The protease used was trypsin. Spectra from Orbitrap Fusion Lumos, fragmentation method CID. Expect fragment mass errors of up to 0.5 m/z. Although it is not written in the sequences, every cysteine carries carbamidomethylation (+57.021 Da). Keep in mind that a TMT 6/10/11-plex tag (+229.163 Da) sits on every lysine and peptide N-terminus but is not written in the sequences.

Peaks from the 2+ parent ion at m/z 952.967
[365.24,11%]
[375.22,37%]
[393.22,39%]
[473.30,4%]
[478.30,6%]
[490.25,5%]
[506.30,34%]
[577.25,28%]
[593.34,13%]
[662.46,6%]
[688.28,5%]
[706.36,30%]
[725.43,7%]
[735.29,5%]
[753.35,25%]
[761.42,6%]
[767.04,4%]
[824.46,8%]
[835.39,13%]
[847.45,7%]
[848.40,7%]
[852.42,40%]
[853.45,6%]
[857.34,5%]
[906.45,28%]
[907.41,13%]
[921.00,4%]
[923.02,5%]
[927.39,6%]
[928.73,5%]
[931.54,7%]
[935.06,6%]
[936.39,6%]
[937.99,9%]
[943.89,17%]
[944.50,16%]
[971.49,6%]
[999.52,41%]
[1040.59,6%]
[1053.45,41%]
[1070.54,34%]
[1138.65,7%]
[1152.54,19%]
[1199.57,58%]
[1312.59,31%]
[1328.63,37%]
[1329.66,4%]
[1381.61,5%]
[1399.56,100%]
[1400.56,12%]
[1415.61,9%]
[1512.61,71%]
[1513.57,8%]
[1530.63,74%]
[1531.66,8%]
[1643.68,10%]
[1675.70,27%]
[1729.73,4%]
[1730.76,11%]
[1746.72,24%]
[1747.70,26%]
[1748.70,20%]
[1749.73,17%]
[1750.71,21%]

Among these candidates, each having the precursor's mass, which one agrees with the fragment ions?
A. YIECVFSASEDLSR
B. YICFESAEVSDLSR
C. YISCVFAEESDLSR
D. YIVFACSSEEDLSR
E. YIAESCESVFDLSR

Answer: C

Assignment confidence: 0.99
Interpreted peaks: {"a1": 365.24, "y3": 375.22, "b1": 393.22, "y4-NH3": 473.30, "a2": 478.30, "y4": 490.25, "b2": 506.30, "y5": 577.25, "b3": 593.34, "y6-H2O": 688.28, "y6": 706.36, "a4": 725.43, "b4-H2O": 735.29, "b4": 753.35, "a5": 824.46, "y7": 835.39, "b5": 852.42, "b5 iso1": 853.45, "y8": 906.45, "y8 iso1": 907.41, "precursor-H2O(2+)": 943.89, "a6": 971.49, "b6": 999.52, "y9": 1053.45, "b7": 1070.54, "y10": 1152.54, "b8": 1199.57, "y11": 1312.59, "b9": 1328.63, "b9 iso1": 1329.66, "y12-H2O": 1381.61, "y12": 1399.56, "y12 iso1": 1400.56, "b10": 1415.61, "y13": 1512.61, "y13 iso1": 1513.57, "b11": 1530.63, "b11 iso1": 1531.66, "b12": 1643.68, "b13": 1730.76}